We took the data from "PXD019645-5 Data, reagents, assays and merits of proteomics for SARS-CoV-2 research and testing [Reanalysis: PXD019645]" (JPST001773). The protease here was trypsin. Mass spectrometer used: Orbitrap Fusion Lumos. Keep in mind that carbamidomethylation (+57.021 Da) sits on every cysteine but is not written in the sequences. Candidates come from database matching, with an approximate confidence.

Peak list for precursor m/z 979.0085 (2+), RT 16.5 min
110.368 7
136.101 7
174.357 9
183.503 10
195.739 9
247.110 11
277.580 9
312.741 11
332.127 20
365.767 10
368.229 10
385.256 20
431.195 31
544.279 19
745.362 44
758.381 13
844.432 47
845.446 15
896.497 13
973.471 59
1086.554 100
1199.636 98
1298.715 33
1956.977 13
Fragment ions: 385.256 (y3), 745.362 (y6), 844.432 (y7), 973.471 (y8), 1086.554 (y9), 1199.636 (y10), 1298.715 (y11), 758.381 (b7), 368.229 (y3-NH3), 247.110 (internal M(ox)V), 332.127 (internal PSM(ox)), 431.195 (internal PSM(ox)V), 544.279 (internal PSM(ox)VI)
Peptide candidates:
  VLDPSM(ox)VILEVACEPIR (90%)
Elemental formula: C85H145N21O27S2
Matched intensity: 82%
Bond coverage: 7 of 16
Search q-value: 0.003
Precursor neutral mass: 1956.002 Da
Stretches of unproven order: V1-M6, A12-E14, P15-R17